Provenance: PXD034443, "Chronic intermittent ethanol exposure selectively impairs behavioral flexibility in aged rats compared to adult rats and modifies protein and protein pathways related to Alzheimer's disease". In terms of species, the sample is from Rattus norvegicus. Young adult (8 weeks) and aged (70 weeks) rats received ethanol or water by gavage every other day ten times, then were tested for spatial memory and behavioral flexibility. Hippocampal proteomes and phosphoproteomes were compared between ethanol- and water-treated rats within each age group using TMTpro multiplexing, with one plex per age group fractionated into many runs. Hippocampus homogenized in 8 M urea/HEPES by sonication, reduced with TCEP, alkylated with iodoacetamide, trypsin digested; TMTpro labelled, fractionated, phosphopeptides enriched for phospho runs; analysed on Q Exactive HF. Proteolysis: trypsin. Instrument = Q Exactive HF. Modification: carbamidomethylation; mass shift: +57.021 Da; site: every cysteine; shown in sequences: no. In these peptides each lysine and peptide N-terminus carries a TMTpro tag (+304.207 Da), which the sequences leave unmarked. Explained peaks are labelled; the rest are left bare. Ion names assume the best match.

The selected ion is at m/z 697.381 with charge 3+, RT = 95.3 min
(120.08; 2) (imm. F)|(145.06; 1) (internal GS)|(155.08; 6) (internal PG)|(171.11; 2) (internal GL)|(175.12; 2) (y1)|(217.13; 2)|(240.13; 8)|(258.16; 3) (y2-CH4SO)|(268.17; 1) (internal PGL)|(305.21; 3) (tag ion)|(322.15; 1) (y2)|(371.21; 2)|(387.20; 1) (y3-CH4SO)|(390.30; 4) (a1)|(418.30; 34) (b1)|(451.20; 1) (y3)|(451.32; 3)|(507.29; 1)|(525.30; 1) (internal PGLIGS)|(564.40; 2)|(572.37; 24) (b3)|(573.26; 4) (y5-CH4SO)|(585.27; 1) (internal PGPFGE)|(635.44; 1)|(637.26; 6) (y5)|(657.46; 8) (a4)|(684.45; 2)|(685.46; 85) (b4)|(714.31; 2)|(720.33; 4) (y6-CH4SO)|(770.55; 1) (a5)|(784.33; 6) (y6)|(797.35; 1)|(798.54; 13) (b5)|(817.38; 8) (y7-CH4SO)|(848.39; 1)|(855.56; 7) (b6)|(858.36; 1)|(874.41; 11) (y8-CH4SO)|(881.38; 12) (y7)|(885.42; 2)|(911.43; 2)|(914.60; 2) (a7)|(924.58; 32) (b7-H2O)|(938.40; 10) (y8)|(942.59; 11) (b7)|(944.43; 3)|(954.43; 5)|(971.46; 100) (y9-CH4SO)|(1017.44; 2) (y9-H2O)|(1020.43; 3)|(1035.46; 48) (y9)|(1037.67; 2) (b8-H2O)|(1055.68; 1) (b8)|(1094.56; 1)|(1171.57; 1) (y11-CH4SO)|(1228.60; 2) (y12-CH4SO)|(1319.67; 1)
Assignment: LPGLIGSIPGPFGEEM[Oxidation]R
Estimated confidence: confident, 99%
Next best: none
PTMs: oxidation on M16 | Chemical formula: C88[13C]7H153N21[15N]2O27S | Calculated mass: 2089.1203 Da | Source protein: Acid ceramidase (Asah1, Q6P7S1) | Residues: 100-116 | Species: Rattus norvegicus